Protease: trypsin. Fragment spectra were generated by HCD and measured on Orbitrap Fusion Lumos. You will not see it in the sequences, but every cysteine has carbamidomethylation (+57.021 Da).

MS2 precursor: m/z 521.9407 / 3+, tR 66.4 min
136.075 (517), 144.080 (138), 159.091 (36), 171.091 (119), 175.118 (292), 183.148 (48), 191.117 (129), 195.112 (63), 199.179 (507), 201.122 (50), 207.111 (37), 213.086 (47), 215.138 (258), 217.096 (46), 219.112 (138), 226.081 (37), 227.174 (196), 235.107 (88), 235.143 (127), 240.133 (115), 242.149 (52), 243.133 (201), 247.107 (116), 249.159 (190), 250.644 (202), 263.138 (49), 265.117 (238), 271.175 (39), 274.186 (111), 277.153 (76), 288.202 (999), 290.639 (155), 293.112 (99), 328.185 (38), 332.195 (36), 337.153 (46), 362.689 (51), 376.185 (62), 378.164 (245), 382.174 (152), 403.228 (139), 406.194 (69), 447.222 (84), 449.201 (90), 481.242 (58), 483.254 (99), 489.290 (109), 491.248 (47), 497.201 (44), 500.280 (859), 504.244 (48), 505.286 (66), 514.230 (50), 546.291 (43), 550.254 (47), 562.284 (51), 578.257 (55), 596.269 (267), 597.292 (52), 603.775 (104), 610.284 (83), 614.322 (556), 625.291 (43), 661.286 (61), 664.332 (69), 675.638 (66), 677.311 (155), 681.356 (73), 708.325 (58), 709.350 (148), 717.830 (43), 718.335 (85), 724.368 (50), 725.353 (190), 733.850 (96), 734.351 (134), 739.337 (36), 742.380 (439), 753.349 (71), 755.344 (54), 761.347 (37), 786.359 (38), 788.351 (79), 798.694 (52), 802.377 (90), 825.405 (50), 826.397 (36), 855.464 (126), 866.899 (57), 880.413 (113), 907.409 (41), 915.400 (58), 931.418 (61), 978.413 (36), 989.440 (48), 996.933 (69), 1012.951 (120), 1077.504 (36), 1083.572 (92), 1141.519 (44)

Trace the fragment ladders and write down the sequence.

Precursor record: m/z 521.9407 | charge 3+ | neutral mass 1562.800 Da.

We read the y series from the C-terminus, starting from water plus a proton (19.018):
y1 175.118: +156.100 = R
y2 288.202: +113.084 = L/I
y3 403.228: +115.026 = D
y4 500.280: +97.052 = P
y5 614.322: +114.042 = N
y6 742.380: +128.058 = Q
y7 855.464: +113.084 = L/I
y9 1083.572: +228.108 = a mass that would fit D + L/I, or E + V, or M + P
What remains between the final y ion and the whole peptide (MH+)? 480.24 = an unresolved gap

b ions, from the N-terminus, starting at a proton (1.007):
b2 219.112: +218.105 = a mass that would fit A + F
b3 382.174: +163.062 = Y
b4 481.242: +99.068 = V
b5 596.269: +115.027 = D
b6 709.350: +113.081 = L/I

Combined: <gap 218.105>YVDLLQNPDLR. These steps give only the mass of each gap. Each L may be isoleucine.

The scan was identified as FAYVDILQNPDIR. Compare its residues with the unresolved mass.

FA accounts for the 218.105 gap (calc. 218.106).
Peptide mass: 1562.809 Da (calculated).

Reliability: almost certain
Fragment annotation: 175.12 = y1, 288.20 = y2, 403.23 = y3, 500.28 = y4, 250.64 = y4^2, 614.32 = y5, 742.38 = y6, 855.46 = y7, 1083.57 = y9, 219.11 = b2, 382.17 = b3, 481.24 = b4, 596.27 = b5, 709.35 = b6, 271.18 = y2-17, 483.25 = y4-17, 597.29 = y5-17, 724.37 = y6-18, 725.35 = y6-17, 362.69 = y6-18^2, 578.26 = b5-18, 191.12 = a2, 681.36 = a6, 199.18 = int(IL-28), 207.11 = int(AY-28), 213.09 = int(PD), 227.17 = int(IL), 235.11 = int(AY), 235.14 = int(YV-28), 242.15 = int(LQ), 263.14 = int(YV), 328.19 = int(VDI), 378.16 = int(YVD), 449.20 = int(AYVD), 491.25 = int(YVDI), 136.08 = immonium Y